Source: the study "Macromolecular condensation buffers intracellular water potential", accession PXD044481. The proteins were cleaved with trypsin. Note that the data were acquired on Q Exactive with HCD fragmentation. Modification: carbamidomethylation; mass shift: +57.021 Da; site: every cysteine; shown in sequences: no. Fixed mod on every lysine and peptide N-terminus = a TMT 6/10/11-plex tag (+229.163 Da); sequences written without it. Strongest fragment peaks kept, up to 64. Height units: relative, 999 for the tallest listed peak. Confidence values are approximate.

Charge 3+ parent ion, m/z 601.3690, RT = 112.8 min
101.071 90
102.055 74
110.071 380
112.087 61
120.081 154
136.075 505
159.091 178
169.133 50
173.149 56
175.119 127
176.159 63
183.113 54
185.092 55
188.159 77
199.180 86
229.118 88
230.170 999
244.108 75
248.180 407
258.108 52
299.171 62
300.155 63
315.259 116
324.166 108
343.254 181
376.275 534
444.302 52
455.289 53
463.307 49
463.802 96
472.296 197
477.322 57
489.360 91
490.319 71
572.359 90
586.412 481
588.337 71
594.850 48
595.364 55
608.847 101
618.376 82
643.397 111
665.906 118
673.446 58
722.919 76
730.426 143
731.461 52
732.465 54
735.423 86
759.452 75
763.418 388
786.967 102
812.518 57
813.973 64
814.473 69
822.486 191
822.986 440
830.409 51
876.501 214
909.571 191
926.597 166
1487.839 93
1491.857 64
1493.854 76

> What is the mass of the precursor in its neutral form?
M = (m/z − 1.00728) × 3 = 1801.085 Da.

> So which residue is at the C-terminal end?
Lysine, i.e. K.

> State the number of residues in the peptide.
11 amino acid residues.

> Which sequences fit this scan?
#1 LEQYLPSRPLK (99%)

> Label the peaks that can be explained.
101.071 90 imm(Q)
102.055 74 imm(E)
110.071 380 ?
112.087 61 imm(R-17)
120.081 154 ?
136.075 505 imm(Y)
159.091 178 ?
169.133 50 ?
173.149 56 ?
175.119 127 ?
176.159 63 ?
183.113 54 ?
185.092 55 int. PS
188.159 77 ?
199.180 86 ?
229.118 88 ?
230.170 999 intact tag
244.108 75 ?
248.180 407 ?
258.108 52 int. EQ
299.171 62 ?
300.155 63 ?
315.259 116 a1
324.166 108 ?
343.254 181 b1
376.275 534 y1
444.302 52 a2
455.289 53 y6-17^2+
463.307 49 ?
463.802 96 y6^2+
472.296 197 b2
477.322 57 ?
489.360 91 y2
490.319 71 ?
572.359 90 a3
586.412 481 y3
588.337 71 ?
594.850 48 ?
595.364 55 p-18^3+
608.847 101 b8^2+
618.376 82 ?
643.397 111 ?
665.906 118 y9^2+
673.446 58 ?
722.919 76 ?
730.426 143 y10^2+
731.461 52 ?
732.465 54 ?
735.423 86 a4
759.452 75 ?
763.418 388 b4
786.967 102 ?
812.518 57 y5-17
813.973 64 ?
814.473 69 ?
822.486 191 ?
822.986 440 ?
830.409 51 ?
876.501 214 b5
909.571 191 y6-17
926.597 166 y6
1487.839 93 ?
1491.857 64 ?
1493.854 76 ?

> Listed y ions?
y1, y2, y3, y6, y9 and y10.

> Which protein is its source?
Choline/ethanolamine kinase (Chkb, O55229), residues 144 to 154.

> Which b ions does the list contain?
b1, b2, b4, b5 and b8.

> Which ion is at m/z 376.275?
That peak, m/z 376.275, is y1: the last residue (K), charge 1+.